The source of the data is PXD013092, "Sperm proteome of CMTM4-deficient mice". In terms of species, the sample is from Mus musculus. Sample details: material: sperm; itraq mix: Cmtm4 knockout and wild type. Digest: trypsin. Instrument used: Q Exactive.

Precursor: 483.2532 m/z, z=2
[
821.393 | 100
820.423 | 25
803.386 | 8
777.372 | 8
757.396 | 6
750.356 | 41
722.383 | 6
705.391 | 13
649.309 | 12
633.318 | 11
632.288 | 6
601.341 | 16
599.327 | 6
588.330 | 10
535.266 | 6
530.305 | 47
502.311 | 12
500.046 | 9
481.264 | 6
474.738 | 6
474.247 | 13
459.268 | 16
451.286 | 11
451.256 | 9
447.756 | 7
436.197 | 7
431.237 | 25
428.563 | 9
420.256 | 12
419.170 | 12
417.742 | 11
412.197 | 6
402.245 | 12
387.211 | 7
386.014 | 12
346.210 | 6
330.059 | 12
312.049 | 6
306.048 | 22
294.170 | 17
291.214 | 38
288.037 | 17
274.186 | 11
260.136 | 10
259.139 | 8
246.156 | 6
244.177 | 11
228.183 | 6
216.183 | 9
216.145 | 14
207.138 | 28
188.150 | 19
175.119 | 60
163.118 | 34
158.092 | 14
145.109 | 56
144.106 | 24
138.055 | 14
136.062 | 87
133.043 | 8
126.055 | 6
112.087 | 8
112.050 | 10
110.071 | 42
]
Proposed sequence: [+144.1021]-ATNVC[+57.0215]TR
ID confidence: 0.99
Modified residues: an iTRAQ 4-plex tag on the N-terminus and carbamidomethylation on C5 | Calculated mass: 964.4882 Da | Intensity explained: 33% | Backbone bonds with an ion: 5 of 6 | Measured neutral mass: 964.492 Da | Residues the ladder does not order: C5-T6
What each peak is: 175.119 y1+; 436.197 y3+; 535.266 y4+; 649.309 y5+; 750.356 y6+; 216.145 b1+; 431.237 b3+; 530.305 b4+; 158.092 y1-NH3+; 259.139 y2-NH3+; 419.170 y3-NH3+; 632.288 y5-NH3+; 188.150 a1+; 502.311 a4+; 474.247 parent-H2O++; 474.738 parent-NH3++; 112.087 imm(R-NH3); 133.043 imm(C(cam)); 145.109 cleaved tag